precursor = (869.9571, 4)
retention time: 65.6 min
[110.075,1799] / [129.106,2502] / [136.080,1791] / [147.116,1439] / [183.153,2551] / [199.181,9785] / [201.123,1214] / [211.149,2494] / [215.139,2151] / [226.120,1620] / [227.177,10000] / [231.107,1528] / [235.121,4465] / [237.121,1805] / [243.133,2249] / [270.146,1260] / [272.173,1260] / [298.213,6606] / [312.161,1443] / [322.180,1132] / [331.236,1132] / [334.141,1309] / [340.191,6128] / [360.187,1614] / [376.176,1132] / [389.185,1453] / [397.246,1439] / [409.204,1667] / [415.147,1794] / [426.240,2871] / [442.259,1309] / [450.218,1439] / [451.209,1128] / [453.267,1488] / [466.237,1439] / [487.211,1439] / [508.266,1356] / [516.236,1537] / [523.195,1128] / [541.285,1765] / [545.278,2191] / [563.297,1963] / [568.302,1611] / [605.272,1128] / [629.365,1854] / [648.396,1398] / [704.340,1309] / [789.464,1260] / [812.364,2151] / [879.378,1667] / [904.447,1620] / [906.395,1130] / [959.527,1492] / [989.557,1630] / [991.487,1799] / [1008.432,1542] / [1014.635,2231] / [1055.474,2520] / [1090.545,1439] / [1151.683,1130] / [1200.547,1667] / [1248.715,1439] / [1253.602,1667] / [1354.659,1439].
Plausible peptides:
1) LIAVPLEIDEDDKYISPSDDPHTNLLIEAIK (uncertain)
Labelled peaks:
b2: 227.177
a2: 199.181
b3: 298.213
internal-PLE: 340.191
y9: 1014.635
internal-PHTNL: 563.297
internal-PSDD: 415.147
internal-PLEID: 568.302
y11: 1248.715
y4-H2O: 442.259
internal-PLE-H2O: 322.180
y3: 331.236
y10: 1151.683

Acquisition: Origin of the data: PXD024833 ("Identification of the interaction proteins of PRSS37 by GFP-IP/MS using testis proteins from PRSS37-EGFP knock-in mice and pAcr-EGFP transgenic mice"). The sample was sourced from Mus musculus. Sample conditions: material: testis; genotype: PRSS37-EGFP knock-in heterozygous; extract: anti-GFP immunoprecipitation. Proteolytic enzyme: trypsin. Data were collected on TripleTOF 5600.